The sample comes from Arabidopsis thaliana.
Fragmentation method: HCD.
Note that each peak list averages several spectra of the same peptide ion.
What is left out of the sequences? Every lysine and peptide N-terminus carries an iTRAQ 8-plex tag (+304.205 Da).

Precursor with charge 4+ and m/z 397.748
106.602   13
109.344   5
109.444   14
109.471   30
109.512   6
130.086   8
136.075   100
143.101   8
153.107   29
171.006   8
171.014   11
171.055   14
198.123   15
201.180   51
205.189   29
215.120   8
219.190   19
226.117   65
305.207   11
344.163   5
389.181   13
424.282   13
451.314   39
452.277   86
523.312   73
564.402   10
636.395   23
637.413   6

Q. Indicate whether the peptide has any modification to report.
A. No, there is none to report.

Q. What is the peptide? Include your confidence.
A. FALPQYLK 0.99

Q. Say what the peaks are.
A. 136.075 (immonium Y) | 198.123 (internal PQ-CO) | 226.117 (internal PQ) | 305.207 (intact tag) | 389.181 (internal PQY) | 424.282 (a1) | 451.314 (y1) | 452.277 (b1) | 523.312 (b2) | 564.402 (y2) | 636.395 (b3)

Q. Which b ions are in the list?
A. b1, b2 and b3.

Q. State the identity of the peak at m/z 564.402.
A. For m/z 564.402, the assignment is y2: the last 2 residues (LK), charge 1+.

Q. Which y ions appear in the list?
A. y1 and y2.